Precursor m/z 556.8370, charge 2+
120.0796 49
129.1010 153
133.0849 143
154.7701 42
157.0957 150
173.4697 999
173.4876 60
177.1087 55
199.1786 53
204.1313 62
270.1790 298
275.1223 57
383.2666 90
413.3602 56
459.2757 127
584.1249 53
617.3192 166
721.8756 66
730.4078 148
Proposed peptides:
1) (carb)-ILLLGLDGAGK	tentative, 45%
2) (carb)-ILILGLDGAGK	tentative, 45%
Observed mass: 1111.659 Da
Assigned peaks (best match):
mz,ion
270.1790,b2
617.3192,y7
129.1010,a1
157.0957,b1
730.4078,y8
383.2666,b3
204.1313,y2

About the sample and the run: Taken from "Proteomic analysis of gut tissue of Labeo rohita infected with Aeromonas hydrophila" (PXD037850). The sample was prepared from Labeo rohita. Conditions of this sample: material: intestine tissue; treatment: vehicle (PBS injection); time: 48 hours post infection. Proteolysis: trypsin. Acquisition details: instrument Orbitrap Fusion, fragmentation HCD.